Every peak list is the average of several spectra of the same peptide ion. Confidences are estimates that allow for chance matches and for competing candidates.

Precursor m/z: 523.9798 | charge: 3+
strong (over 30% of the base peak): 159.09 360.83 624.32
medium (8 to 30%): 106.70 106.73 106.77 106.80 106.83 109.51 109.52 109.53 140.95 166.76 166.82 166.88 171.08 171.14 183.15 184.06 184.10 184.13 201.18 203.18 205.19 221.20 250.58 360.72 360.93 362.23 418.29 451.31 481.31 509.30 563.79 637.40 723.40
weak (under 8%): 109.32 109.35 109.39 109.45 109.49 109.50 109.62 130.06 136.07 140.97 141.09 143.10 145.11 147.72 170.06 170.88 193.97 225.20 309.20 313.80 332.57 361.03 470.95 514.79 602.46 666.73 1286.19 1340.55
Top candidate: [+304.2054]-GFDVPLWK[+304.2054] [0.99]
Chemical formula: C62[13C]14H116N16[15N]2O17
Calculated mass: 1568.9176 Da
Bonds covered: 6 of 7
Source protein: Probable protein phosphatase 2C 26 (At2g30170, O64730)
Residues: 266-273
Protein's organism: Arabidopsis thaliana
Marked peaks: immonium W (159.09); b1 (362.23); y1 (451.31); a2 (481.31); b2 (509.30); b3 (624.32); y2 (637.40); b4 (723.40)

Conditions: This sample is of Arabidopsis thaliana origin. Fragmentation by HCD.